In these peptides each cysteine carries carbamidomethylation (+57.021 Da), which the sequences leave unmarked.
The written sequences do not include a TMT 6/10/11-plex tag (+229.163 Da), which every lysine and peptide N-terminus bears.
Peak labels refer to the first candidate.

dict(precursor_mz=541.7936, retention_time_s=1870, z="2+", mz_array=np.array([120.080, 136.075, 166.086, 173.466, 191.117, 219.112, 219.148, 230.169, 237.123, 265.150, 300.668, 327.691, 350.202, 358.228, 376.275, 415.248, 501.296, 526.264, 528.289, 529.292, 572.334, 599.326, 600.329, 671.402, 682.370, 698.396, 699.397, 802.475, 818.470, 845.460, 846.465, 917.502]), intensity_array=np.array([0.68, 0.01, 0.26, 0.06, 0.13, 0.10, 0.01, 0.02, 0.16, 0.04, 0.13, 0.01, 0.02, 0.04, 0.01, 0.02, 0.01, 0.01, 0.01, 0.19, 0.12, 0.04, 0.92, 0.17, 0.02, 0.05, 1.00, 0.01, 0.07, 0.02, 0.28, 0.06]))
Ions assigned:
mz,ion
166.086,y(1) +F
237.123,y(2) +A
358.228,b(1) +Q
415.248,b(2) +G
529.292,b(3) +N
600.329,b(4) +A
699.397,b(5) +V
846.465,b(6) +F
917.502,b(7) +A
219.112,y(2)-H2O
682.370,b(5)-NH3
501.296,a(3)
572.334,a(4)
671.402,a(5)
818.470,a(6)
120.080,imm F
230.169,intact tag
Hits:
1) QGNAVFAF - almost certain, 99%
Mods: only the fixed ones; Formula: C48[13C]4H76N11[15N]O13; Theoretical neutral mass: 1081.5759 Da; Bonds covered: 7 of 7; Neutral mass: 1081.573 Da; Cleavage: one end was not made by the enzyme; Residues the ladder does not order: none

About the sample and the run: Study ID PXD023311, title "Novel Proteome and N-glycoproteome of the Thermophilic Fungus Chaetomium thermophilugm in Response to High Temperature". Sample: Thermochaetoides thermophila. The protein sample was treated with trypsin for digestion. The spectra come from Q Exactive Plus, and fragmentation was by HCD.